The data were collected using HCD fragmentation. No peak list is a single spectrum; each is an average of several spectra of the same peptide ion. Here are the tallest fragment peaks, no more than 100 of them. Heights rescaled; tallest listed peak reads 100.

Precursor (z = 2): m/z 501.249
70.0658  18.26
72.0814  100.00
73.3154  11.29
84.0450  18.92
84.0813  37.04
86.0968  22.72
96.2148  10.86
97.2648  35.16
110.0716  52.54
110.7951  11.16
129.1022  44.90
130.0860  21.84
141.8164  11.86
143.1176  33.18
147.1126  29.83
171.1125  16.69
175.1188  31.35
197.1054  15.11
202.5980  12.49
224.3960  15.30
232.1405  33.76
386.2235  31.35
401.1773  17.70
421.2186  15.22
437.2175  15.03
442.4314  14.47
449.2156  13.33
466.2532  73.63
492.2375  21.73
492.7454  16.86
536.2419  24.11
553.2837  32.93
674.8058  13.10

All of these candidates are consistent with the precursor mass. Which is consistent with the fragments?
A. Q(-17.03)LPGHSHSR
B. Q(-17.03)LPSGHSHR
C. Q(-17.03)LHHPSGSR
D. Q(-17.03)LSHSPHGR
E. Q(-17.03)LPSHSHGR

D - Q(-17.03)LSHSPHGR. Tally of matched b and y ions: 1 for A, 1 for B, 1 for C, 6 for D and 2 for E.

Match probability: 0.99
Fragment ions:
- y_1, 175.1188
- y_2, 232.1405
- y_4, 466.2532
- y_5, 553.2837
- b_4, 449.2156
- b_5, 536.2419
- y_8-NH3²⁺, 437.2175
- a_1, 84.0450
- a_4, 421.2186
- immonium P, 70.0658
- immonium L/I, 86.0968
- immonium H, 110.0716